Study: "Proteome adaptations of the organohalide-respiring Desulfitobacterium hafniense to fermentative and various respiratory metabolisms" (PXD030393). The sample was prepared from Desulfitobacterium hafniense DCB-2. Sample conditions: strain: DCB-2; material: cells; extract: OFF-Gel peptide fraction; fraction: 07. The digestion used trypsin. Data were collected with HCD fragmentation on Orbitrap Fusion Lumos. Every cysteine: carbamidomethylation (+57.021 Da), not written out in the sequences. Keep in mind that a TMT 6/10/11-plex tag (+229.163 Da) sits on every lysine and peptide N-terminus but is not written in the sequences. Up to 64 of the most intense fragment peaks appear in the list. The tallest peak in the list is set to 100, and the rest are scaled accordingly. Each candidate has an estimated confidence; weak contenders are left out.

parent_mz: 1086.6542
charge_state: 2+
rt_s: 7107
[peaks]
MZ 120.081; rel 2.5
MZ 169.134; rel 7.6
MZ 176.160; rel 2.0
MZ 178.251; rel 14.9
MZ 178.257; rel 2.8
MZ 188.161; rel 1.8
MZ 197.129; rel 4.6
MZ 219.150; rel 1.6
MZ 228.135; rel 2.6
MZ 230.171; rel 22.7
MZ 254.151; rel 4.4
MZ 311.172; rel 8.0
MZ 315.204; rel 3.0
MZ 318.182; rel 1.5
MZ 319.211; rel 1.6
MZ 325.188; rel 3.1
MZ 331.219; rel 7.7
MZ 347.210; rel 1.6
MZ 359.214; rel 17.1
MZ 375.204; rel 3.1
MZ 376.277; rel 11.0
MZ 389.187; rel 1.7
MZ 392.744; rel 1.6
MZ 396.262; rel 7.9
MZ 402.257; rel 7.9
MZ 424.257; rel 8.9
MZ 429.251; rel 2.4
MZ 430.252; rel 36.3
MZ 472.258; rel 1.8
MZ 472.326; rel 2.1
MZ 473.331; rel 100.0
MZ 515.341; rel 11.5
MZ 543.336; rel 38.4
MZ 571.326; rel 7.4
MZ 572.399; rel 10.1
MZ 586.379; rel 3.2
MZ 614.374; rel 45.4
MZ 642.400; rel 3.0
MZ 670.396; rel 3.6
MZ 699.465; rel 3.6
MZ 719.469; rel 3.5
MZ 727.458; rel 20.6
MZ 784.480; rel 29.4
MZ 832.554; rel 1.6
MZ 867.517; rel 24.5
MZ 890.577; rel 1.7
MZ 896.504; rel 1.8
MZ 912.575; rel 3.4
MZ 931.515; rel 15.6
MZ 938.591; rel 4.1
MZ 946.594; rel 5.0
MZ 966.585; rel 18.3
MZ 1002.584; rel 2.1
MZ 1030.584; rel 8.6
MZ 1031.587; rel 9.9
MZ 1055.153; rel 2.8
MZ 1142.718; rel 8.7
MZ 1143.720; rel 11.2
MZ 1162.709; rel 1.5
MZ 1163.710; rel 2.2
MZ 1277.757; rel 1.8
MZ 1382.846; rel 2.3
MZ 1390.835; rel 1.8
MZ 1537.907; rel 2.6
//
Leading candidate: EAIALGM[Oxidation]VPVGGLFVPK (very strong, 99%)
Modifications: oxidation on M7; Elemental formula: C96[13C]8H172N20[15N]2O25S; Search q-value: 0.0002; Organism: Desulfitobacterium hafniense; Observed mass: 2171.294 Da; Order not shown by the fragments: P9-V10
Peak identities: 376.28 y1 | 473.33 y2 | 572.40 y3 | 719.47 y4 | 832.55 y5 | 946.59 y7 | 1142.72 y9 | 359.21 b1 | 430.25 b2 | 543.34 b3 | 614.37 b4 | 727.46 b5 | 784.48 b6 | 931.52 b7 | 1030.58 b8 | 867.52 b7-64 | 966.59 b8-64 | 1162.71 b10-64 | 331.22 a1 | 402.26 a2 | 515.34 a3 | 586.38 a4 | 699.47 a5 | 1002.58 a8 | 169.13 int. VP-28 | 197.13 int. VP | 228.14 int. GGL | 254.15 int. PVG | 311.17 int. PVGG | 318.18 int. GLF | 375.20 int. GGLF | 389.19 int. ALGM[Oxidation] | 424.26 int. PVGGL | 571.33 int. PVGGLF | 120.08 immonium F | 230.17 cleaved tag | 1031.59 b8 M+1 | 1143.72 y9 M+1